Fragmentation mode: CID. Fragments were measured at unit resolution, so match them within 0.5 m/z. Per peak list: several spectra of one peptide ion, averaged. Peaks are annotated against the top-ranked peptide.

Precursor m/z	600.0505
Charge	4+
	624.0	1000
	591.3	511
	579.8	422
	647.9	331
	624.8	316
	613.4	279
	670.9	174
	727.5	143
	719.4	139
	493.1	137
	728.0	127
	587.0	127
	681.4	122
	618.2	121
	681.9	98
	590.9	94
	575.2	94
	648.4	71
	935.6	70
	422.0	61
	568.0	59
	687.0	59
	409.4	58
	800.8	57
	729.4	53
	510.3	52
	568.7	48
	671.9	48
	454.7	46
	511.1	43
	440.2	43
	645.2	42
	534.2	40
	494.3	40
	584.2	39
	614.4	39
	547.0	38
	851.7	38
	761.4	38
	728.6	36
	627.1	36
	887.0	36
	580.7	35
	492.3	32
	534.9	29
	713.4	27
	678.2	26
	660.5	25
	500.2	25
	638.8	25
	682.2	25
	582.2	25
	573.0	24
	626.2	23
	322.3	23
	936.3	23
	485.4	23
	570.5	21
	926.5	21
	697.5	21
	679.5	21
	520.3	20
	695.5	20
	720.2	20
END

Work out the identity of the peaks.
322.3: y2; 613.4: y9^2; 727.5: y11^2; 624.0: y15^3; 647.9: y16^3; 681.4: y17^3; 587.0: b11^2; 670.9: y10^2 or b12-H2O^2

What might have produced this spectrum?
QNLTAPATM[Oxidation]IDWRPVVHEM[Oxidation]R [confident, 99%]